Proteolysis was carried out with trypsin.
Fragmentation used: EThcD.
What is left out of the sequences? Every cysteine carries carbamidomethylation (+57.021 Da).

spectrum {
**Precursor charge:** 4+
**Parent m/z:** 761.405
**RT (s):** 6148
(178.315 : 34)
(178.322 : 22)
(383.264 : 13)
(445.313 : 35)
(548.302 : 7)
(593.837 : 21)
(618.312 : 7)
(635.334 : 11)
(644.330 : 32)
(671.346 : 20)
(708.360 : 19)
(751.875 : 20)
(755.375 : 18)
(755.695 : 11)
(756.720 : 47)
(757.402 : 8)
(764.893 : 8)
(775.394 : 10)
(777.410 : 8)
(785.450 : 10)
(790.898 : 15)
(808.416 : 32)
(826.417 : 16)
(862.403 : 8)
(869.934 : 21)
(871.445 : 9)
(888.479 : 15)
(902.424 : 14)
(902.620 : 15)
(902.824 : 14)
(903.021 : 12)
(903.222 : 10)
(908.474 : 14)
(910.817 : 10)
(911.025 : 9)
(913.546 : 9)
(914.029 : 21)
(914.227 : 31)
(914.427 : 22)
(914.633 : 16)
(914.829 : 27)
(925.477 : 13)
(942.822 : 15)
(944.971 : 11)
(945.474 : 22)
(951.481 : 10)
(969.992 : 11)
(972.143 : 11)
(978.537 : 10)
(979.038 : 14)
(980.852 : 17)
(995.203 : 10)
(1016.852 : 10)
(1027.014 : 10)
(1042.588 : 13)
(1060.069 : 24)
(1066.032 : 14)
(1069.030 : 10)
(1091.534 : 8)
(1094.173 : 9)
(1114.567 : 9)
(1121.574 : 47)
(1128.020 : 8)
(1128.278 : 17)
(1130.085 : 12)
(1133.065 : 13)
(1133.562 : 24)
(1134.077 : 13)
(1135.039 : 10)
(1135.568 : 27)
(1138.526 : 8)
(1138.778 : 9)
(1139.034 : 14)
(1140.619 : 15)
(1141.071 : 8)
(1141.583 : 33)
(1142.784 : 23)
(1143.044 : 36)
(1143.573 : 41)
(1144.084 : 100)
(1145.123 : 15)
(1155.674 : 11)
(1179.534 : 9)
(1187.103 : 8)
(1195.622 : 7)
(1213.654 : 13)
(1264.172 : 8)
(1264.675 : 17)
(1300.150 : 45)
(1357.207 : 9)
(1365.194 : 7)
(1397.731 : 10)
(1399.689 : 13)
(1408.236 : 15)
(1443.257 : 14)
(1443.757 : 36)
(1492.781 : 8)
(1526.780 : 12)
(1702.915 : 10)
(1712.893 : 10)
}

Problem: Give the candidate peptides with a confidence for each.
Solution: SLVKEPNKELFVDWRPYLGHTWTAR
Estimated confidence: near certain, 99%

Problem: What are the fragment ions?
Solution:
445.313  c4
618.312  z5
671.346  z11++
755.375  z6
785.450  c7
871.445  z14++
913.546  c8
925.477  z8
942.822  z23+++
944.971  z15++
945.474  z15++ 13C
978.537  c16++
979.038  c16++ 13C
1042.588  c9
1060.069  c17++
1066.032  z17++
1130.085  z18++
1145.123  c19++
1155.674  c10
1187.103  z19++
1213.654  c20++
1264.172  c21++
1264.675  c21++ 13C
1300.150  z21++
1357.207  c22++
1443.257  c24++
1443.757  c24++ 13C
1702.915  c14

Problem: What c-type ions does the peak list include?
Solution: c4, c7, c8, c9, c10, c14, c16, c17, c19, c20, c21, c22 and c24.

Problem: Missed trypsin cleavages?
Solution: 2 (after K4 and K8).

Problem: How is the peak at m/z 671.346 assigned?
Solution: You are looking at z11++ at m/z 671.346, which corresponds to the last 11 residues (RPYLGHTWTAR), charge 2+.